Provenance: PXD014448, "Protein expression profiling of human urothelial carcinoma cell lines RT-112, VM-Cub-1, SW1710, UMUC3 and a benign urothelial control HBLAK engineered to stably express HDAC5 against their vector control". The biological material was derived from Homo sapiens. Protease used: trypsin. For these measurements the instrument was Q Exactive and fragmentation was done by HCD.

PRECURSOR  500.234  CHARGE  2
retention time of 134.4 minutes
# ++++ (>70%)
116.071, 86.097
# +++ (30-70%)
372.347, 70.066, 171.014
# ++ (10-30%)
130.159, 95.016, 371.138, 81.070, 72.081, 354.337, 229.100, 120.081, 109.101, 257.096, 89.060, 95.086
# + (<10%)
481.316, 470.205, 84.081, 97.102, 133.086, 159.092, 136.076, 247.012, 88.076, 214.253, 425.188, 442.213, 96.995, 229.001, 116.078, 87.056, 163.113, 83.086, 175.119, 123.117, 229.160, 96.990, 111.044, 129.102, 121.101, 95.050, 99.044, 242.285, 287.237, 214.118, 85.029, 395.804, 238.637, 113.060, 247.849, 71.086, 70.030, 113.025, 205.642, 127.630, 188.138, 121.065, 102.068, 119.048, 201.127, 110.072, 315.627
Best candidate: C[+39.9949]LNVDWIP
Certainty: 25%
Fragment ions: {"immonium P": 70.07, "immonium V": 72.08, "immonium L/I": 86.10, "immonium N": 87.06, "y1": 116.07, "immonium W": 159.09, "NV internal": 214.12, "a2": 229.10, "b2": 257.10, "b3": 371.14, "a4": 442.21, "b4": 470.21}